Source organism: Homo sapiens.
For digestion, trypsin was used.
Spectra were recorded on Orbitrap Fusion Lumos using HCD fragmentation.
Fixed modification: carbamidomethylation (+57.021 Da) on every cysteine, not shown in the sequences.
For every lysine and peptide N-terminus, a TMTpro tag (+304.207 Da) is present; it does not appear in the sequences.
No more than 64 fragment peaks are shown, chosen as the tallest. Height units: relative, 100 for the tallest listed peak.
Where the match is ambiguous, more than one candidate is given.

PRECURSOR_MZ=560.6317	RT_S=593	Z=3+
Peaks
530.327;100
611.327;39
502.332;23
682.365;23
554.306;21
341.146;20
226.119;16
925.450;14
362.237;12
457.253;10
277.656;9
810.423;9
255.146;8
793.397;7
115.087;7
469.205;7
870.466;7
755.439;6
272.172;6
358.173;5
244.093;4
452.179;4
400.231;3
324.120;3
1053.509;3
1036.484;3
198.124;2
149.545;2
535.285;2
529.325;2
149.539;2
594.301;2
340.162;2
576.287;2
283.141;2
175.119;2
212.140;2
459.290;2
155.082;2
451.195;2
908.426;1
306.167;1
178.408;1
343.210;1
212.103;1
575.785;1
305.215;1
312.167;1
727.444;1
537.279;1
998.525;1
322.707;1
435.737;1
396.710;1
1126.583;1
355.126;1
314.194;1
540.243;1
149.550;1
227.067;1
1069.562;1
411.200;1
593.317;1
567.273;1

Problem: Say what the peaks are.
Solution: 175.119 is y1 | 272.172 is y2 | 343.210 is y3 | 400.231 is y4 | 457.253 is y5 | 554.306 is y6 | 277.656 is y6 2+ | 611.327 is y7 | 306.167 is y7 2+ | 682.365 is y8 | 810.423 is y9 | 925.450 is y10 | 1053.509 is y11 | 575.785 is y12 2+ | 362.237 is b1 | 459.290 is b2 | 530.327 is b3 | 755.439 is b5 | 870.466 is b6 | 998.525 is b7 | 1069.562 is b8 | 1126.583 is b9 | 255.146 is y2-NH3 | 537.279 is y6-NH3 | 594.301 is y7-NH3 | 793.397 is y9-NH3 | 908.426 is y10-NH3 | 1036.484 is y11-NH3 | 567.273 is y12-NH3 2+ | 502.332 is a3 | 727.444 is a5 | 155.082 is int. GP | 198.124 is int. PQ-CO | 212.103 is int. GPG | 226.119 is int. PQ | 244.093 is int. QD | 283.141 is int. AGPG | 341.146 is int. PQD | 469.205 is int. PQDQ | 540.243 is int. PQDQA | 305.215 is intact tag

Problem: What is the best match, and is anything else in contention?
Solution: GPAPQDQAGPGGAPR
Reliability: 0.99

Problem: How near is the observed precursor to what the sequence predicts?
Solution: Calc. m/z 560.6310, error +1.2 ppm.

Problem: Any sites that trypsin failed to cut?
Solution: No.

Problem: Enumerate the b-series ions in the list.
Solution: b1, b2, b3, b5, b6, b7, b8 and b9.